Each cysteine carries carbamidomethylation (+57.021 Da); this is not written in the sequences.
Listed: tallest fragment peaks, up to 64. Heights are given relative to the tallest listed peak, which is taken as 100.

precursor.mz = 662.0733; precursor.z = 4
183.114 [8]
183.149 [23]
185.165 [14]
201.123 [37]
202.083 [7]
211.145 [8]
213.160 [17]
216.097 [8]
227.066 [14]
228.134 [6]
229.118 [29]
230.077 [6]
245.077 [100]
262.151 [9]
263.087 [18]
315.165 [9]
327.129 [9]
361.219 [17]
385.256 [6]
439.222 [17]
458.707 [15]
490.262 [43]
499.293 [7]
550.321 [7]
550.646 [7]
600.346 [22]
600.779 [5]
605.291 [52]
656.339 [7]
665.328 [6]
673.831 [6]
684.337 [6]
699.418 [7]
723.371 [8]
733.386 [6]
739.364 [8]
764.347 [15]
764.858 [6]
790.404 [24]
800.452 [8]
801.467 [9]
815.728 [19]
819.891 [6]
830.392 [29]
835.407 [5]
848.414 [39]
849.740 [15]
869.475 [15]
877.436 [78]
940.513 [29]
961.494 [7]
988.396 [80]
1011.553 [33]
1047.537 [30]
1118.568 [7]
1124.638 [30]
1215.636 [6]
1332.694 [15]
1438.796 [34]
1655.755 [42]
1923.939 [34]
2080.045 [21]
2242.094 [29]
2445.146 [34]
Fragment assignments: 262.151 [y2]; 361.219 [y3]; 490.262 [y4]; 605.291 [y5]; 733.386 [y6]; 790.404 [y7]; 877.436 [y8]; 439.222 [y8(2+)]; 1047.537 [y10]; 1118.568 [y11]; 673.831 [y13(2+)]; 723.371 [y14(2+)]; 1923.939 [y18]; 2080.045 [y20]; 2445.146 [y23]; 815.728 [y23(3+)]; 201.123 [b2]; 835.407 [b8]; 988.396 [b9]; 1655.755 [b16]; 665.328 [y13-NH3(2+)]; 183.114 [b2-H2O]; 185.165 [internal VL-CO]; 213.160 [internal VL]; 227.066 [internal DE-H2O]; 229.118 [internal EV]; 245.077 [internal DE]; 315.165 [internal GISG]
Candidates, best first:
- VTSDYGVLDVLVNNAGISGKDEVSR and a calcium ion in place of two protons (+37.947 Da), position not fixed by the fragments	good, 90%
Protein match: Short chain dehydrogenase (BJF96_g10302, A0AA45AH17)
Protein's organism: Verticillium dahliae
Measured neutral mass: 2644.264 Da

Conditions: This sample is of Verticillium dahliae JR2 origin. Conditions of this sample: strain: JR2; material: mycelium; medium: potato dextrose medium; time: 72 h growth; extract: GFP-Trap affinity pull-down. Digest: trypsin. Instrument = Q Exactive HF. Multiply charged fragments may be listed at their singly charged m/z, since the data were charge-deconvoluted.